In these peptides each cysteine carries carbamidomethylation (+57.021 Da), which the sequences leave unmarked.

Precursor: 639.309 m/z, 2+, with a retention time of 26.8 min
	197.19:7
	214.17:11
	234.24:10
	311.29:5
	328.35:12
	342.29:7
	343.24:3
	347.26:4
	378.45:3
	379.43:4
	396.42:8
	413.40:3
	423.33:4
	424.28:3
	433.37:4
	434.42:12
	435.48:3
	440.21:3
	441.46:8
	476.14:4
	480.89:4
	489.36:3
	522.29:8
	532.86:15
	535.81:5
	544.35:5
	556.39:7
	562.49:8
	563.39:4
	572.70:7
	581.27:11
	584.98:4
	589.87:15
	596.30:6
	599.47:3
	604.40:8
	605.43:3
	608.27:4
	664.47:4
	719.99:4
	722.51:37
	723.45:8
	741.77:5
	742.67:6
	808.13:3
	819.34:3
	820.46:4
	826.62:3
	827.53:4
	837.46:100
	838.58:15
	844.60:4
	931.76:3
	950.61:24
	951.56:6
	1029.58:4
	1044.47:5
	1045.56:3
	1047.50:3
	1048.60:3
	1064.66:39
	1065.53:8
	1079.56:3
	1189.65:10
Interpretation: VNNLDCQSLSK (0.99)
Chemical formula: C51H88N16O20S
Matched intensity: 68%
Bond coverage: 9 of 10
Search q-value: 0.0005
Protein match: Discs large 5, isoform A (Dlg5, Q9VKG8)
Protein positions: 488-498
Organism: Drosophila melanogaster
Observed mass: 1276.603 Da
Residues the ladder does not order: S10-K11
Annotated peaks:
* 197.19 = b2-NH3
* 214.17 = b2
* 234.24 = y2
* 311.29 = b3-NH3
* 328.35 = b3
* 347.26 = y3
* 413.40 = a4
* 423.33 = b4-H2O
* 434.42 = y4
* 435.48 = y4 13C
* 441.46 = b4
* 532.86 = y9++
* 556.39 = b5
* 562.49 = y5
* 589.87 = y10++
* 722.51 = y6
* 723.45 = y6 13C
* 820.46 = y7-NH3
* 827.53 = b7-NH3
* 837.46 = y7
* 838.58 = y7 13C
* 844.60 = b7
* 950.61 = y8
* 951.56 = y8 13C
* 1064.66 = y9
* 1065.53 = y9 13C

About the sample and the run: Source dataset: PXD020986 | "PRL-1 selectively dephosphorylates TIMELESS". This one is from Drosophila melanogaster. tagged TIM or PER with kinases, plus PRL-1 or PRL-1 dsRNA. The sample: strain: S2; material: cells, immunoprecipitated gel band. Proteins were digested with trypsin. The spectra come from LTQ Orbitrap Elite, and fragmentation was by CID. Fragment masses are of low resolution, good to about 0.5 m/z.